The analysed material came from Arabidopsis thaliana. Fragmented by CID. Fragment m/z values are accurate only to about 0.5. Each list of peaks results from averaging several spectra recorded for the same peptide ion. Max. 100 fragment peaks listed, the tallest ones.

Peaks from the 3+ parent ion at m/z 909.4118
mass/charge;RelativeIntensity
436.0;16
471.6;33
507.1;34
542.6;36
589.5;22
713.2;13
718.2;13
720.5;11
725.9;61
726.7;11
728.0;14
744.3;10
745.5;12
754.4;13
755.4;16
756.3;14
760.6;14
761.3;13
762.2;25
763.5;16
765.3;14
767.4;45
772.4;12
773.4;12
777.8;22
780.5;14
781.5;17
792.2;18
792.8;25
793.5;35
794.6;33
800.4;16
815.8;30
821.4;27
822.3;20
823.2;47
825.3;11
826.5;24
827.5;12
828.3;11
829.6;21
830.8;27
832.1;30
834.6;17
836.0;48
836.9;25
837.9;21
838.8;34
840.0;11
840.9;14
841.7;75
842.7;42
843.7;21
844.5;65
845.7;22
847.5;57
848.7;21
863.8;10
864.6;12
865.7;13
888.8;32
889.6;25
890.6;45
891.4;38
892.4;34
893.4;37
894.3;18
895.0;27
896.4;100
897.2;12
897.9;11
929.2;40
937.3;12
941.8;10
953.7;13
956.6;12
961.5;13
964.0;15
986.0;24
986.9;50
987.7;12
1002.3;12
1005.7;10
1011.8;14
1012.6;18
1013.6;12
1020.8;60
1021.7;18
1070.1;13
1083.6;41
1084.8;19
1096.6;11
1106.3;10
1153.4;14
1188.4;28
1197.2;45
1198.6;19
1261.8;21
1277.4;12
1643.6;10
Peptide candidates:
* (me2)-DSK(me2)PSVAEAAAPLK(me2)T(ph)PENS(ph)PSAEDA [0.90]
* (me2)-DSK(me2)PSVAEAAAPLK(me2)T(ph)PENSPS(ph)AEDA [0.05]
Chemical formula: C110H182N28O48P2
Source protein: Nuclear pore complex protein NUP50B (NUP50B, Q9LW88)
Taxon: Arabidopsis thaliana
Peaks accounted for for the first candidate: b8++ (436.0) | b9++ (471.6) | b10++ (507.1) | b11++ (542.6) | b14++ (725.9) | b15-H3PO4++ (767.4) | y8-H3PO4 (772.4) | b15++ or b16-H3PO4++ (815.8) | b23+++ (841.7) | y16-H3PO4++ (844.5) | b16++ (864.6) | y16++ (893.4) | b17++ or y17++ (929.2) | b18-H3PO4++ (937.3) | b18++ (986.0) | b10 (1012.6) | b10 isotope (1013.6) | b19-H3PO4++ (1020.8) | b11 (1083.6) | b11 isotope (1084.8) | b22++ (1197.2) | b23++ (1261.8) | y11 (1277.4) | y14 (1643.6)